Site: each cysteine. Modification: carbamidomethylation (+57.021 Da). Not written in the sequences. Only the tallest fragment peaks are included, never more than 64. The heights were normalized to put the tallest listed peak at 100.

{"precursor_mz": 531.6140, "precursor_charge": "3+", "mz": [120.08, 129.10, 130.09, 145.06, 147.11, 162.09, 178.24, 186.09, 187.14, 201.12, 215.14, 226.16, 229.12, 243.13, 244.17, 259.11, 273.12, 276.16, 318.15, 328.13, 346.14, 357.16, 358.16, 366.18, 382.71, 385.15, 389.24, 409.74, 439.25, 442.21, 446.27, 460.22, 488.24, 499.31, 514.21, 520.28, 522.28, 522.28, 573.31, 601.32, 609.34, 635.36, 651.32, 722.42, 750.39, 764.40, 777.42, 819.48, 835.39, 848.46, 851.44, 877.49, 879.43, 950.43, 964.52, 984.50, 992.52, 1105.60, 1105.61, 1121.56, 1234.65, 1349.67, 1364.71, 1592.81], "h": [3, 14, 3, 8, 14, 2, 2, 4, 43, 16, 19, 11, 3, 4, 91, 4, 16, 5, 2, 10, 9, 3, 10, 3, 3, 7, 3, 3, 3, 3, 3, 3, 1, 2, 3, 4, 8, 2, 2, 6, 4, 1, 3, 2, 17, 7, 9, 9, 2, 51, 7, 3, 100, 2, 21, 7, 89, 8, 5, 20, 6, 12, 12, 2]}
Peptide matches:
  DLHRIDEIIEDPK: 99%
Modifications: none | Monoisotopic mass: 1591.8206 Da | Mass error: -0.3 ppm | Share of listed intensity explained: 63% | Backbone bonds with an ion: 11 of 12 | Protein match: Arginine-hydroxylase NDUFAF5, mitochondrial (LOC113498678, A0A7E5W249) | Residues: 342-354 | Taxon: Trichoplusia ni | Measured neutral mass: 1591.820 Da | Order not shown by the fragments: D1-L2
Ions assigned: 147.11 y1, 244.17 y2, 488.24 y4, 601.32 y5, 1364.71 y11, 229.12 b2, 366.18 b3, 522.28 b4, 635.36 b5, 750.39 b6, 879.43 b7, 992.52 b8, 1105.60 b9, 1234.65 b10, 1349.67 b11, 129.10 y1-H2O, 130.09 y1-NH3, 226.16 y2-H2O, 201.12 a2, 851.44 a7, 964.52 a8, 215.14 internal EI-CO, 243.13 internal EI, 358.16 internal IDE

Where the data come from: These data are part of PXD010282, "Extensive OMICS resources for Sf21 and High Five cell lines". Species in the dataset: Spodoptera frugiperda and Trichoplusia ni. Sample conditions: strain: High Five; material: cells; extract: tryptic peptides, high pH reversed-phase prefractionated; method: MaxQuant Andromeda peak list, HCD FTMS. Digestion was done with trypsin. The software merged each recognised isotope cluster into one peak at charge 1.